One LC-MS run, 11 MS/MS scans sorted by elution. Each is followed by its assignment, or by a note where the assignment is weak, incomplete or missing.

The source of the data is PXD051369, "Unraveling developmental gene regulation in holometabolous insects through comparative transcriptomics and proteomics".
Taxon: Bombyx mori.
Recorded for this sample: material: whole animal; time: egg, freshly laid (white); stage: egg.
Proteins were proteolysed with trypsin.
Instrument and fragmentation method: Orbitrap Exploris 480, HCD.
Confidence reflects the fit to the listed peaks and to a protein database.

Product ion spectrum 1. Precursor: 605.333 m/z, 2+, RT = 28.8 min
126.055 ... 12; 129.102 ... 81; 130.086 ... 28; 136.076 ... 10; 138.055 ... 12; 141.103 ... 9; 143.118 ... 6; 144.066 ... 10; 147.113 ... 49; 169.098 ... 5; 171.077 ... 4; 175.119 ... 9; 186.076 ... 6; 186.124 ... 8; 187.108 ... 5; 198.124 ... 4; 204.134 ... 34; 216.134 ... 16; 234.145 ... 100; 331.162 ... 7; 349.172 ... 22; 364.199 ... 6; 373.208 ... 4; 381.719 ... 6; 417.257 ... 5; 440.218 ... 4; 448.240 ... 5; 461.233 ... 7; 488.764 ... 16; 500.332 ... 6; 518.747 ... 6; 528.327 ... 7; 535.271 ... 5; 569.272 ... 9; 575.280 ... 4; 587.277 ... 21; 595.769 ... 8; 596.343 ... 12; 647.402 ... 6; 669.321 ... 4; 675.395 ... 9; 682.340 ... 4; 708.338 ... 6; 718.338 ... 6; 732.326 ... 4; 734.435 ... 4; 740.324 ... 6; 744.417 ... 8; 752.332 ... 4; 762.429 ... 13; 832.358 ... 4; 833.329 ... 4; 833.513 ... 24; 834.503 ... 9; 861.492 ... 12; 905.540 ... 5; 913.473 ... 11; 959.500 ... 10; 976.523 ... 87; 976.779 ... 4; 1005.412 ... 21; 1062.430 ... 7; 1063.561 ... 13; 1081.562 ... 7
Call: RSK(cam)VFSVDSK, medium, 70%
Interpreted peaks:
mz,ion
147.11,y1
234.15,y2
349.17,y3
448.24,y4
535.27,y5
682.34,y6
528.33,b4
675.40,b5
762.43,b6
381.72,b6++
861.49,b7
976.52,b8
488.76,b8++
1063.56,b9
129.10,y1-H2O
130.09,y1-NH3
216.13,y2-H2O
331.16,y3-H2O
744.42,b6-H2O
959.50,b8-NH3
500.33,a4
647.40,a5
734.44,a6
169.10,int. SV-H2O
187.11,int. SV

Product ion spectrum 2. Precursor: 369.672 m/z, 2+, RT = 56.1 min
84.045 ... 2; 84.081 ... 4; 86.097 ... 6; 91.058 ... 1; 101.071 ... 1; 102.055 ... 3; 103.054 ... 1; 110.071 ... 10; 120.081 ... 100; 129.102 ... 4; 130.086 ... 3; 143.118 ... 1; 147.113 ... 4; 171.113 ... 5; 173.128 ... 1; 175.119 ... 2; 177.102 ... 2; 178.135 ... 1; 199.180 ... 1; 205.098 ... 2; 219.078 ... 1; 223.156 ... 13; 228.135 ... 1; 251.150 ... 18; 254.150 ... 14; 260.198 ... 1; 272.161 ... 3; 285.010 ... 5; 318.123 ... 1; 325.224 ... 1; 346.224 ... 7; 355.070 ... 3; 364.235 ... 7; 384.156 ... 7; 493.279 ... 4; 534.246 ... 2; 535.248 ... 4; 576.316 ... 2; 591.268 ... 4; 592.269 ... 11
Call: none found

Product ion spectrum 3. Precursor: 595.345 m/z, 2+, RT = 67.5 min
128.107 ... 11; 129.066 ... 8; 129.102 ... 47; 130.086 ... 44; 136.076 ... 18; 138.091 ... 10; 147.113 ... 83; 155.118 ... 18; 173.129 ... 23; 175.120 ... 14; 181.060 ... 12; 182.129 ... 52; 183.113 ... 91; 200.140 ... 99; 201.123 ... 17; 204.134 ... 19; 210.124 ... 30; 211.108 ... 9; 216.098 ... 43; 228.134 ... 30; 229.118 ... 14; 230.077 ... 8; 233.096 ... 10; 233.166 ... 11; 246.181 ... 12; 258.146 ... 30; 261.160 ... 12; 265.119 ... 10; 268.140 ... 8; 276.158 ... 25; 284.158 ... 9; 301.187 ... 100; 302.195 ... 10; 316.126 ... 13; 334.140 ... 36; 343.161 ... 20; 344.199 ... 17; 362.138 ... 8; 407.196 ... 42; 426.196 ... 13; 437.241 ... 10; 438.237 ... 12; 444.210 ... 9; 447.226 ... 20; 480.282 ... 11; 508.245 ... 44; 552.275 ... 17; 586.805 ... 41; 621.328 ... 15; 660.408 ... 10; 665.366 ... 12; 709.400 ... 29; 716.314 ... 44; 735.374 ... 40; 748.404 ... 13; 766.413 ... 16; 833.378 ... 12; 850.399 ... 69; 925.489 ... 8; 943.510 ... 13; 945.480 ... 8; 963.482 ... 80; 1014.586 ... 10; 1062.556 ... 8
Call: QRPVIDFSVK selected as M+1, medium, 70%
Interpreted peaks:
mz,ion
147.11,y1
246.18,y2
480.28,y4
709.40,b6
129.10,y1-H2O
130.09,y1-NH3
268.14,b2-NH3
925.49,b8-H2O

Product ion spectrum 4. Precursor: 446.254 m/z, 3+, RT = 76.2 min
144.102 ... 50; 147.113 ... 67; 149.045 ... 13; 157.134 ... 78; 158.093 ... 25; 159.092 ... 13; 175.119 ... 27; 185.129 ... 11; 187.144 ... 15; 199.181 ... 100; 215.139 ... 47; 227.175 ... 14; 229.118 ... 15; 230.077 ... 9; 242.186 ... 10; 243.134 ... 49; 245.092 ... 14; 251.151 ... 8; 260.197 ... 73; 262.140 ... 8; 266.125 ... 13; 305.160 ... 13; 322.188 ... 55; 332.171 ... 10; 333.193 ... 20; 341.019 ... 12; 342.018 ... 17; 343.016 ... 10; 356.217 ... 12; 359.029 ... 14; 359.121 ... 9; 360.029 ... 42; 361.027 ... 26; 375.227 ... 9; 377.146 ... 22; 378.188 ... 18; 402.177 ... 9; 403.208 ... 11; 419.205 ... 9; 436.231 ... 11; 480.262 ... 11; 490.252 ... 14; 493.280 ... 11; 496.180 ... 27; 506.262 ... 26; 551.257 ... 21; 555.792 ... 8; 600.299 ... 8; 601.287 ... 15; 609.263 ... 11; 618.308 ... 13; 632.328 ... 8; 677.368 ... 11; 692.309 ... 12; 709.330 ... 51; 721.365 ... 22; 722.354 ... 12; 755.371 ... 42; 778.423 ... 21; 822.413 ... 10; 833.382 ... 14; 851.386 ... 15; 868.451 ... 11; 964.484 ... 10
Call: LIELIHQN(deam)DLK, high, 98%
Matched intensity: 33%
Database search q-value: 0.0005
Interpreted peaks:
mz,ion
147.11,y1
260.20,y2
375.23,y3
490.25,y4
618.31,y5
755.37,y6
378.19,y6++
868.45,y7
555.79,y9++
227.18,b2
356.22,b3
242.19,y2-H2O
600.30,y5-H2O
601.29,y5-NH3
199.18,a2
359.12,int. QN(deam)D
493.28,int. ELIH
496.18,int. HQN(deam)D

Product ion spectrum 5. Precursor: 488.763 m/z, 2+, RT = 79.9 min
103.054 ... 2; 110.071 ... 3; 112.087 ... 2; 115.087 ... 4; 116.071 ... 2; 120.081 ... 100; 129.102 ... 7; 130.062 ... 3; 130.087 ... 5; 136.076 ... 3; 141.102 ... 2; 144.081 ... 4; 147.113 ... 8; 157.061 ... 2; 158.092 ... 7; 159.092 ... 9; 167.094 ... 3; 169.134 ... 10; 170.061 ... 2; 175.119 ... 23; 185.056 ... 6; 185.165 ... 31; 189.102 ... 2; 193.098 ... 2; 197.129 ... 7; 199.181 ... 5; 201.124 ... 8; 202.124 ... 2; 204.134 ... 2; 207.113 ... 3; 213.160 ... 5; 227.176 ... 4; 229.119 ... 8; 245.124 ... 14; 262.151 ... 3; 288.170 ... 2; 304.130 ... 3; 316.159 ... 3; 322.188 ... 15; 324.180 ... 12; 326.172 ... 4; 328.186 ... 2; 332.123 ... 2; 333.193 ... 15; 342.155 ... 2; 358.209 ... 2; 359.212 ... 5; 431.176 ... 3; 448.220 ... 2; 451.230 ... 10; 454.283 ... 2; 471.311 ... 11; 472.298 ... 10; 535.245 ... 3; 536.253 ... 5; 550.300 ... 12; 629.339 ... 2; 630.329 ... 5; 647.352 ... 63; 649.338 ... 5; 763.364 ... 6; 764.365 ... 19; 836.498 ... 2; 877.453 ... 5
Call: VIDISDWK selected as M+1, fairly high, 90%
Matched intensity: 23%
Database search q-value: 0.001
Interpreted peaks:
mz,ion
147.11,y1
333.19,y2
448.22,y3
535.25,y4
763.36,y6
213.16,b2
328.19,b3
129.10,y1-H2O
130.09,y1-NH3
630.33,y5-H2O
316.16,y5-NH3++
185.17,a2
159.09,imm(W)
536.25,y4 isotope
764.37,y6 isotope

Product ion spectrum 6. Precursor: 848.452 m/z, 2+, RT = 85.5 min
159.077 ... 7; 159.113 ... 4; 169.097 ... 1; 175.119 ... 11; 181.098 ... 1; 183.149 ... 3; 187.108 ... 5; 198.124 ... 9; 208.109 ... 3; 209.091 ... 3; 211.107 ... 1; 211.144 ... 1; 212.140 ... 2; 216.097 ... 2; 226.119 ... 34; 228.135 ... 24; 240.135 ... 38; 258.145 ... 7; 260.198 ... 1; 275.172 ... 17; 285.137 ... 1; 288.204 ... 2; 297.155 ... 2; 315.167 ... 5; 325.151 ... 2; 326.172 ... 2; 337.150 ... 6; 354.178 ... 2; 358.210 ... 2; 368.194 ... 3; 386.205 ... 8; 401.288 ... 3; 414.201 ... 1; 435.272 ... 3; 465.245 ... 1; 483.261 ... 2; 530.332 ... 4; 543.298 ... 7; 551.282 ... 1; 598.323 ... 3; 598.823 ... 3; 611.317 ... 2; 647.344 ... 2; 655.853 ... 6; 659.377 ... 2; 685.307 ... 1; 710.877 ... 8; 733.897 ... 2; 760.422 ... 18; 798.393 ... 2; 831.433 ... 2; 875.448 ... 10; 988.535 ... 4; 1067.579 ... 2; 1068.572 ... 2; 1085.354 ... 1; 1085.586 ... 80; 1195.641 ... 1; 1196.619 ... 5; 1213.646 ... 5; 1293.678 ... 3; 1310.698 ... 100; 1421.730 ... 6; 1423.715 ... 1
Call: ASVQPQPLDTEELIR, medium, 75%
Interpreted peaks:
mz,ion
175.12,y1
288.20,y2
401.29,y3
530.33,y4
659.38,y5
760.42,y6
875.45,y7
988.54,y8
1085.59,y9
543.30,y9++
1213.65,y10
1310.70,y11
655.85,y11++
159.08,b2
258.15,b3
386.21,b4
483.26,b5
611.32,b6
1067.58,y9-H2O
1195.64,y10-H2O
1196.62,y10-NH3
598.32,y10-H2O++
1293.68,y11-NH3
647.34,y11-NH3++
1421.73,y12-NH3
710.88,y12-H2O++
240.14,b3-H2O
368.19,b4-H2O
465.25,b5-H2O
358.21,a4
159.11,int. SV-CO
169.10,int. SV-H2O
183.15,int. PL-CO
187.11,int. SV
198.12,int. QP-CO
211.14,int. PL
226.12,int. QP
228.14,int. VQ
297.16,int. SVQ-H2O
315.17,int. SVQ
326.17,int. PLD
354.18,int. QPQ
551.28,int. PQPLD
685.31,int. PLDTEE
598.82,y10-H2O++ isotope

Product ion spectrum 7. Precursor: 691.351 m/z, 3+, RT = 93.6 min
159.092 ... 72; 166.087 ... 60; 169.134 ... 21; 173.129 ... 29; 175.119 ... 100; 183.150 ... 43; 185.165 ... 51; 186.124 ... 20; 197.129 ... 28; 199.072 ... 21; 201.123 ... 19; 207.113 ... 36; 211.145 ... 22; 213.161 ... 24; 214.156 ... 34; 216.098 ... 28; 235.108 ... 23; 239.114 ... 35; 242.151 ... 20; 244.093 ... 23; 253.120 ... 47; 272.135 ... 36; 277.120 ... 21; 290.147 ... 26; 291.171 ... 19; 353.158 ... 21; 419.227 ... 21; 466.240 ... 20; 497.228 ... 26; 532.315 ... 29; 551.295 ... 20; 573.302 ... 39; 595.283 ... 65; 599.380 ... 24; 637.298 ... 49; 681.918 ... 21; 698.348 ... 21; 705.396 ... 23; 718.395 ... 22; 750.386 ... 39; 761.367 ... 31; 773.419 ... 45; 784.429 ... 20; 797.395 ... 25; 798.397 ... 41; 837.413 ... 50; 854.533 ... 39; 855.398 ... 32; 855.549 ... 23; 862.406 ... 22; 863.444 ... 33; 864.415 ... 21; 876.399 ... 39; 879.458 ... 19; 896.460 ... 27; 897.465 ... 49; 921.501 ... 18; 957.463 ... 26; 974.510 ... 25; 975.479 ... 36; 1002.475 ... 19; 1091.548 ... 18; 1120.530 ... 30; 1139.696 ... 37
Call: VPFAAHGYGGYLSLSIM(ox)DR selected as M+2, fairly high, 85%
Matched intensity: 26%
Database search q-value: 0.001
Interpreted peaks:
mz,ion
175.12,y1
290.15,y2
637.30,y5
750.39,y6
837.41,y7
197.13,b2
957.46,b10
1120.53,b11
272.14,y2-H2O
573.30,y5-CH4SO
773.42,y7-CH4SO
855.40,y16-NH3++
169.13,a2

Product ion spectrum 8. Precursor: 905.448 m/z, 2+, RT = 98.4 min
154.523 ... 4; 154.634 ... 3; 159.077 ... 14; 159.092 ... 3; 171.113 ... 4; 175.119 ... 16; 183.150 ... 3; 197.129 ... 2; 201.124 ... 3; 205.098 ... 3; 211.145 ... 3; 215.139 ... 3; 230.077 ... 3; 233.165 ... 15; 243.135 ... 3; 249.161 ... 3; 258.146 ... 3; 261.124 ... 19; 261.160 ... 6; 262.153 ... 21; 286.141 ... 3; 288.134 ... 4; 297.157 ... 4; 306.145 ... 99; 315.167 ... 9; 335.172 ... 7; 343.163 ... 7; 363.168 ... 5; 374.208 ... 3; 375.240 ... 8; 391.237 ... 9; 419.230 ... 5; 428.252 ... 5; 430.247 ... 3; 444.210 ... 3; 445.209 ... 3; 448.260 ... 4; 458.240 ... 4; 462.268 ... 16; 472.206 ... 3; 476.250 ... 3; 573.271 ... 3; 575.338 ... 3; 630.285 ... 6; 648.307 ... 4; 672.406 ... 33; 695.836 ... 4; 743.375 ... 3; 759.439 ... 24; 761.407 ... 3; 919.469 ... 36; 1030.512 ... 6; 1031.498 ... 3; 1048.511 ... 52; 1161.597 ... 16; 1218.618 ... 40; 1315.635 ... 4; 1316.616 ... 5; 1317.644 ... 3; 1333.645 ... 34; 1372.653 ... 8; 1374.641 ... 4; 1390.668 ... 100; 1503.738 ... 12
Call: TGFIGN(deam)GIEC(cam)SPLSISR selected as M+1, fairly high, 90%
Matched intensity: 86%
Interpreted peaks:
mz,ion
175.12,y1
262.15,y2
375.24,y3
462.27,y4
672.41,y6
759.44,y7
919.47,y8
1048.51,y9
1161.60,y10
1218.62,y11
1333.65,y12
1390.67,y13
695.84,y13++
1503.74,y14
159.08,b2
306.15,b3
419.23,b4
476.25,b5
1315.64,y12-H2O
1316.62,y12-NH3
1372.65,y13-H2O
288.13,b3-H2O
458.24,b5-H2O
573.27,b6-H2O
630.29,b7-H2O
743.38,b8-H2O
391.24,a4
448.26,a5
171.11,int. IG
183.15,int. PL-CO
201.12,int. LS
205.10,int. GF
211.15,int. PL
215.14,int. IE-CO
230.08,int. GN(deam)G
233.17,int. FI-CO
243.14,int. IE
261.16,int. FI
286.14,int. IGN(deam)
343.16,int. IGN(deam)G

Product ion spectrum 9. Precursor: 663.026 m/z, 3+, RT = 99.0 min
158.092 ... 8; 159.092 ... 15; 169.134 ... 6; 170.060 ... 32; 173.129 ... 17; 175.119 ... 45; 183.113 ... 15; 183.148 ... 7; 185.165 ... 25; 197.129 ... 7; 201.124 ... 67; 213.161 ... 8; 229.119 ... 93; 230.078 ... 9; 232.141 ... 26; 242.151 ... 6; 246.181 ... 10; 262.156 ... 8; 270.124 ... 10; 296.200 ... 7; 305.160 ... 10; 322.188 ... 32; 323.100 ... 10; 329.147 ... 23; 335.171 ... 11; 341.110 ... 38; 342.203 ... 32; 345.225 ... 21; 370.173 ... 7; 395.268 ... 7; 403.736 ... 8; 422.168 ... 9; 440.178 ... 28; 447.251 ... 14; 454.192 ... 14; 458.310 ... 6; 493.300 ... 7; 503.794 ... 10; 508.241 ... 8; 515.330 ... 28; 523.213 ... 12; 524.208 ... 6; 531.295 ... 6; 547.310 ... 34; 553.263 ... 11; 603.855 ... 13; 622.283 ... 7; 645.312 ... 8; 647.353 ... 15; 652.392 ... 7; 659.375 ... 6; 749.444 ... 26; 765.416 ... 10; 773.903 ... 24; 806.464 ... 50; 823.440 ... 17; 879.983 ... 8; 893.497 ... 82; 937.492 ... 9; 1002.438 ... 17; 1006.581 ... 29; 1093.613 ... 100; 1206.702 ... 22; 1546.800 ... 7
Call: IDLVD(-h2o)DQISLSGPHGIIGR, low, 45%; else IDLVDD(-h2o)QISLSGPHGIIGR, low, 45%
Interpreted peaks (top candidate):
mz,ion
175.12,y1
232.14,y2
345.23,y3
458.31,y4
515.33,y5
652.39,y6
749.44,y7
806.46,y8
403.74,y8++
893.50,y9
447.25,y9++
1006.58,y10
503.79,y10++
1093.61,y11
547.31,y11++
1206.70,y12
603.86,y12++
1546.80,y15
773.90,y15++
823.44,y16++
879.98,y17++
937.49,y18++
229.12,b2
342.20,b3
158.09,y1-NH3
659.38,y13-NH3++
201.12,a2
185.17,int. LV-CO
213.16,int. LV
242.15,int. QI
341.11,int. D(-h2o)DQ
440.18,int. VD(-h2o)DQ
454.19,int. D(-h2o)DQI

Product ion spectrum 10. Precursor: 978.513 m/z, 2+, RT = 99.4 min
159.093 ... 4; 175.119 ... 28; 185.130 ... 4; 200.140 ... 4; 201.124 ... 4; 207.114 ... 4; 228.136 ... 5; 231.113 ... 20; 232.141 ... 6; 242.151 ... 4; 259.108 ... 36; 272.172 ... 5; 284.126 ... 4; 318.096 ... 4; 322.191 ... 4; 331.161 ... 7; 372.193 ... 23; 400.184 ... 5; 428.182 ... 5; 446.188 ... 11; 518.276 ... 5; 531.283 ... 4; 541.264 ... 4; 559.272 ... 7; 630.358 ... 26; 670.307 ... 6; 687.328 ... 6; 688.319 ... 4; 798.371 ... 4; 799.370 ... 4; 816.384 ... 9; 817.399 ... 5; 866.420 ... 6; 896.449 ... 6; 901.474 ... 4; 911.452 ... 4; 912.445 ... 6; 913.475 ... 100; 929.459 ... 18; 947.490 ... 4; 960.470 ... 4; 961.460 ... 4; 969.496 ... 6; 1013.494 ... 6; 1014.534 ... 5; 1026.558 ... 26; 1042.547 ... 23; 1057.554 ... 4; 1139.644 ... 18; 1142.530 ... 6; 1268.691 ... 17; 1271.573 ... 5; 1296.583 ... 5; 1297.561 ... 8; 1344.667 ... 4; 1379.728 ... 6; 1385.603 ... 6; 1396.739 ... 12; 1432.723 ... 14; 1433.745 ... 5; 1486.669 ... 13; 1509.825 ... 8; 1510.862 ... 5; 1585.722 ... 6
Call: KSDDLQELIPADLNIDR selected as M+1, high, 99%
Matched intensity: 60%
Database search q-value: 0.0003
Interpreted peaks:
mz,ion
175.12,y1
630.36,y5
913.48,y8
1026.56,y9
1139.64,y10
1268.69,y11
1396.74,y12
1509.83,y13
331.16,b3
446.19,b4
559.27,b5
687.33,b6
816.38,b7
929.46,b8
1042.55,b9
896.45,y8-NH3
1379.73,y12-NH3
428.18,b4-H2O
541.26,b5-H2O
670.31,b6-NH3
798.37,b7-H2O
911.45,b8-H2O
969.50,precursor-NH3++
200.14,int. LN-CO
228.14,int. LN
242.15,int. LQ
284.13,int. PAD
318.10,int. SDD
799.37,b7-H2O isotope

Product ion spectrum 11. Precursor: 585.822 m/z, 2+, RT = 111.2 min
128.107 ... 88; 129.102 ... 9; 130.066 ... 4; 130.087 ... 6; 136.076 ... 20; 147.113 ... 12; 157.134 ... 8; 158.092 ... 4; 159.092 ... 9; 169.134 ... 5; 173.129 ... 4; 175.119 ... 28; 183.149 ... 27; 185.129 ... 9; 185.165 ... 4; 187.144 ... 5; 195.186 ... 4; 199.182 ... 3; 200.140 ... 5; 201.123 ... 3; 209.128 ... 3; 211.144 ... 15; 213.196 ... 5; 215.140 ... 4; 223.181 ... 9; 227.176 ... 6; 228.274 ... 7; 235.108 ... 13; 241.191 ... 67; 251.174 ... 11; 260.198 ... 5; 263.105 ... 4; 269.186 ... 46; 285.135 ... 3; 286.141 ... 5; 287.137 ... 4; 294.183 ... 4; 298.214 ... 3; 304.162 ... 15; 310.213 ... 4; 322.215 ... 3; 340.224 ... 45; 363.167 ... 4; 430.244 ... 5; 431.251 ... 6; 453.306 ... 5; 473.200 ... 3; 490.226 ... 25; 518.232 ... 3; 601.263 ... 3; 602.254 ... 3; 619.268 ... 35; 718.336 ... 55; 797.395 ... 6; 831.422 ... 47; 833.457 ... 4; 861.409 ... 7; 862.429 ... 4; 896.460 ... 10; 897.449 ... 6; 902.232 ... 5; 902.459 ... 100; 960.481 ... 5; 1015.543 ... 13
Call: (ac)-LLALVEGEER, fairly high, 85%
Matched intensity: 70%
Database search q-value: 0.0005
Interpreted peaks:
mz,ion
175.12,y1
304.16,y2
490.23,y4
619.27,y5
718.34,y6
831.42,y7
902.46,y8
1015.54,y9
269.19,b2
340.22,b3
453.31,b4
158.09,y1-NH3
287.14,y2-NH3
473.20,y4-NH3
601.26,y5-H2O
251.17,b2-H2O
322.22,b3-H2O
128.11,a1
241.19,a2
157.13,int. LA-CO
185.13,int. LA
286.14,int. VEG
298.21,int. LAL